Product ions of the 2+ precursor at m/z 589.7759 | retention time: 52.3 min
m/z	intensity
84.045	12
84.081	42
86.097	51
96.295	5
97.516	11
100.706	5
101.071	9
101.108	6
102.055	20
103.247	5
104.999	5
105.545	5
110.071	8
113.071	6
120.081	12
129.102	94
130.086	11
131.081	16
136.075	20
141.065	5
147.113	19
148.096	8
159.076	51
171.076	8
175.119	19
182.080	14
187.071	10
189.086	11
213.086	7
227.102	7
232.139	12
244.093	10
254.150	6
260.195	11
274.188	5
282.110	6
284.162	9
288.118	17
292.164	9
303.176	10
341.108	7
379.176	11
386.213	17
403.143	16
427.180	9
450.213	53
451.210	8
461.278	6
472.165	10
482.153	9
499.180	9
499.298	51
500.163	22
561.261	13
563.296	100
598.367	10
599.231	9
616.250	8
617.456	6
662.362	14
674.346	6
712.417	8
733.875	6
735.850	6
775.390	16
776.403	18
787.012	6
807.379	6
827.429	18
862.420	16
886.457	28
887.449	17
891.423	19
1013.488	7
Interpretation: TGEDNVLAM(ox)GR - almost certain
Elemental formula: C46H79N15O19S; Monoisotopic mass: 1177.5397 Da; Precursor mass error: -2.1 ppm; Explained intensity: 50%
Identified fragments: y1 175.119 | y2 232.139 | y3 379.176 | y4 450.213 | y5 563.296 | y6 662.362 | y7 776.403 | y8 891.423 | b2 159.076 | b3 288.118 | b4 403.143 | b6 616.250 | y4-CH4SO 386.213 | y5-CH4SO 499.298 | y6-CH4SO 598.367 | y8-CH4SO 827.429 | b2-H2O 141.065 | b5-H2O 499.180 | b5-NH3 500.163 | b6-NH3 599.231 | a2 131.081 | E-H2O immonium 84.045 | L/I immonium 86.097 | E immonium 102.055

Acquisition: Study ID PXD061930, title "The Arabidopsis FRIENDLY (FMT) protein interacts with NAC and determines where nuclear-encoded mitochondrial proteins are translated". Species sampled: Arabidopsis thaliana. The study asks which proteins are near the Arabidopsis FRIENDLY (FMT) protein during translation, using TurboID proximity labelling. Seedlings expressing Turbo-FMT or the Turbo-YFP control were labelled with biotin, with or without prior cycloheximide to block translation. Biotinylated proteins were purified and identified by LC-MS/MS. Experimental condition: material: seedlings; time: 8 days growth, 6 h biotin labelling; medium: liquid medium; extract: streptavidin-purified biotinylated proteins, on-bead trypsin digest. The digesting enzyme was trypsin. Data acquired on Q Exactive Plus.